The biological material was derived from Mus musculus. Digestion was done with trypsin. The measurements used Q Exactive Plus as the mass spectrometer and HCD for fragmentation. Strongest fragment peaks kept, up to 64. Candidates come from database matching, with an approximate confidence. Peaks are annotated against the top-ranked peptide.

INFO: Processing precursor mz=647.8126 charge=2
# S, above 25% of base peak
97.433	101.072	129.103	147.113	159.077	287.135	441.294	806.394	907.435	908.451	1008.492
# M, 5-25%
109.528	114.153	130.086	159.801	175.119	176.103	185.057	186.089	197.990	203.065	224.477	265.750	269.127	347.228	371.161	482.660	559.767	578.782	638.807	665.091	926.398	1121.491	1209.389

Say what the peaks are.
101.072 is immonium Q, 1008.492 is y9, 907.435 is y8, 159.077 is b2, 147.113 is y1, 129.103 is y1-H2O, 287.135 is b3, 806.394 is y7, 130.086 is y1-NH3, 559.767 is y10-H2O^2, 638.807 is precursor-H2O^2, 269.127 is b3-H2O, 347.228 is y3, 186.089 is int. GQ, 371.161 is b4-NH3

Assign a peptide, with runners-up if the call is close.
TGQTTNTEDTVK
Est. probability: 0.99

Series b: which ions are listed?
b2 and b3.

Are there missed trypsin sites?
None were missed.

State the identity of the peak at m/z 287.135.
Peak at m/z 287.135, assigned b3: the first 3 residues (TGQ), charge 1+.